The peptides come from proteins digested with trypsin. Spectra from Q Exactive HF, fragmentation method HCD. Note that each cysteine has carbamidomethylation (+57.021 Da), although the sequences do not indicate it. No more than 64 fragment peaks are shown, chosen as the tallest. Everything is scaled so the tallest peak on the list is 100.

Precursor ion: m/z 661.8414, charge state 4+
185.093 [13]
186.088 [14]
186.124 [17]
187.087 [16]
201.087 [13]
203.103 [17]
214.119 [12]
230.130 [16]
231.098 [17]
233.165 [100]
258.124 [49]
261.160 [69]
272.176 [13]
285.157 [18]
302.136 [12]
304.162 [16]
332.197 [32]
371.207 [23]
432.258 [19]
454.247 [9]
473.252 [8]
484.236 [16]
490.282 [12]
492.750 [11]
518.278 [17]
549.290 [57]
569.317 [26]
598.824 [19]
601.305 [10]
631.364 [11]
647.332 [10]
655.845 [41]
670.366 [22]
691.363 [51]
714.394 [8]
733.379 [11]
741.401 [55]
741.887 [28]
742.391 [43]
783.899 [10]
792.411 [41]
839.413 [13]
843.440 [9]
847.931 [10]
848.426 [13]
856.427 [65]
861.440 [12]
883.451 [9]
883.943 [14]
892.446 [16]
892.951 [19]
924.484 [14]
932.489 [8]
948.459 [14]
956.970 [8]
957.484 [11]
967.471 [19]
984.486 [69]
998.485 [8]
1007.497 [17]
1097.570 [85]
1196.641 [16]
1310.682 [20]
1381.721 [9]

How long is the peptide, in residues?
A total of 23 residues.

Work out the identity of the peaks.
y(2) +ER (304.162), y(3) +K (432.258), y(4) +H (569.317), y(5) +T (670.366), y(6) +A (741.401), y(6)²⁺ (371.207), y(7) +D (856.427), y(8) +Q (984.486), y(8)²⁺ (492.750), y(9) +L (1097.570), y(9)²⁺ (549.290), y(10) +V (1196.641), y(10)²⁺ (598.824), y(11) +N (1310.682), y(11)²⁺ (655.845), y(12) +A (1381.721), y(12)²⁺ (691.363), y(13)²⁺ +T (741.887), y(14)²⁺ +T (792.411), y(16)²⁺ +AE (892.446), y(17)²⁺ +E (956.970), y(18)²⁺ +T (1007.497), b(2) +FL (261.160), b(3) +A (332.197), b(4) +W (518.278), b(5) +L (631.364), b(8) +TEA (932.489), y(8)-NH3²⁺ (484.236), y(11)-NH3²⁺ (647.332), y(13)-NH3²⁺ (733.379), y(14)-NH3²⁺ (783.899), y(15)-H2O²⁺ (847.931), y(15)-NH3²⁺ (848.426), y(16)-H2O²⁺ (883.451), y(16)-NH3²⁺ (883.943), y(17)-NH3²⁺ (948.459), y(18)-H2O²⁺ (998.485), b(6)-H2O (714.394), b(7)-H2O (843.440), a(2) (233.165), a(4) (490.282), internal-TT-H2O (185.093), internal-AN (186.088), internal-NV-CO (186.124), internal-EA (201.087), internal-TT (203.103), internal-NV (214.119), internal-AW-CO (230.130), internal-TE (231.098), internal-AW (258.124), internal-ANV (285.157), internal-TEA (302.136), y(13)²⁺ 13C (742.391), y(16)²⁺ 13C (892.951)

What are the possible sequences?
FLAWLTEAETTANVLQDATHKER - confident

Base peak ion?
The peak at m/z 233.165 is the ion a(2), which here means the first 2 residues (FL), charge 1+, minus CO.

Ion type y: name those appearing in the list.
y2, y3, y4, y5, y6, y7, y8, y9, y10, y11, y12, y13, y14, y16, y17 and y18.

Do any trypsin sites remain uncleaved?
1; cleavage was missed after K21.

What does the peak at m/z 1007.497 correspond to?
The m/z 1007.497 peak is y(18)²⁺, meaning the last 18 residues (TEAETTANVLQDATHKER), charge 2+.